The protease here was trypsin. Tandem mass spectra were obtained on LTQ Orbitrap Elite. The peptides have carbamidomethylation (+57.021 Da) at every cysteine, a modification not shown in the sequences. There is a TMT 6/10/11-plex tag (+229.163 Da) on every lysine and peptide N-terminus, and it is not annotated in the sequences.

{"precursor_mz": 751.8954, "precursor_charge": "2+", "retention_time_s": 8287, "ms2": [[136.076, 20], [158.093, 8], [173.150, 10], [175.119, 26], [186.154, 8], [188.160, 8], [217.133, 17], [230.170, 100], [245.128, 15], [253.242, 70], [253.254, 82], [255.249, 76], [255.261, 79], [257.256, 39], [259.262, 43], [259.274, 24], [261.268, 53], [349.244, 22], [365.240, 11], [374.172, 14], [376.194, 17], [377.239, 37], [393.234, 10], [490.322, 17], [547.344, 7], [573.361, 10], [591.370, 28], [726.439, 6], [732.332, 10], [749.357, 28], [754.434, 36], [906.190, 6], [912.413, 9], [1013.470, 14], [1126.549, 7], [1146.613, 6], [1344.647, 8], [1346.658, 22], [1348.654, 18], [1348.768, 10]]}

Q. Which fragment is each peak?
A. 136.076: imm. Y, 158.093: y1-17, 175.119: y1, 230.170: tag ion, 349.244: a1, 374.172: PFE internal, 376.194: y3, 377.239: b1, 490.322: b2, 573.361: b3-18, 591.370: b3, 726.439: a4, 732.332: y6-17, 749.357: y6, 754.434: b4, 912.413: y7, 1013.470: y8, 1126.549: y9

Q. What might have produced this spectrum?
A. FITYPFESNR [99%]

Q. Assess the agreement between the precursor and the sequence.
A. The calculated m/z is 751.8957, so the error is -0.4 ppm.

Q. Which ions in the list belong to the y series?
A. y1, y3, y6, y7, y8 and y9.

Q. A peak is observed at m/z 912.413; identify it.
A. At m/z 912.413: y7, corresponding to the last 7 residues (YPFESNR), charge 1+.